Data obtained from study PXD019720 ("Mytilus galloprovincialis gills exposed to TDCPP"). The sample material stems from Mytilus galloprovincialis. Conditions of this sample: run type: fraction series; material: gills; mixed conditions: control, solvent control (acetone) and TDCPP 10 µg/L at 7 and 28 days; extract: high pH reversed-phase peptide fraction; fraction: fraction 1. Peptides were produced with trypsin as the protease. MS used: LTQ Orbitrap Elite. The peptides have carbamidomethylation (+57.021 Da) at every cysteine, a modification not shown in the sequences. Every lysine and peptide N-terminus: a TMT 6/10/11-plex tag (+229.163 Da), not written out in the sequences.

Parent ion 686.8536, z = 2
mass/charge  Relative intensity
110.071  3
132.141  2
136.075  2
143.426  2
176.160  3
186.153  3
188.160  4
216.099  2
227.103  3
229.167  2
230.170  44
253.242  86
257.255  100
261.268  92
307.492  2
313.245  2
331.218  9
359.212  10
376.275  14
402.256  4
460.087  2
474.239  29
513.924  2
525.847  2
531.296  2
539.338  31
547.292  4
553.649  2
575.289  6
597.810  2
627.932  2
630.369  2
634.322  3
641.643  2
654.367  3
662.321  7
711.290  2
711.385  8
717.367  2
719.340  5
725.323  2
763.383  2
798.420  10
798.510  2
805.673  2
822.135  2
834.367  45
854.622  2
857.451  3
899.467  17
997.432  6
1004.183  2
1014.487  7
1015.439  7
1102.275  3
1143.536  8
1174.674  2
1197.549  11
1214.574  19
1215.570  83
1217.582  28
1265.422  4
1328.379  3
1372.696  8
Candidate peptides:
  EDTSGDYK (prob. 0.99)
Modifications: only the fixed ones
Molecular formula: C53[13C]8H95N11[15N]2O22
Precursor error: +0.2 ppm
Matched intensity: 34%
Bond coverage: 7 of 7
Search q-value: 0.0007
Protein: Annexin (MGAL_10B077544, A0A8B6CAA6)
Position in protein: 469-476
Taxon: Mytilus galloprovincialis
Measured neutral mass: 1371.693 Da
Labelled peaks: 376.275 y1, 539.338 y2, 654.367 y3, 711.385 y4, 798.420 y5, 899.467 y6, 1014.487 y7, 359.212 b1, 474.239 b2, 575.289 b3, 662.321 b4, 719.340 b5, 834.367 b6, 997.432 b7, 331.218 a1, 547.292 a3, 634.322 a4, 1372.696 prec, 136.075 imm Y, 230.170 tag ion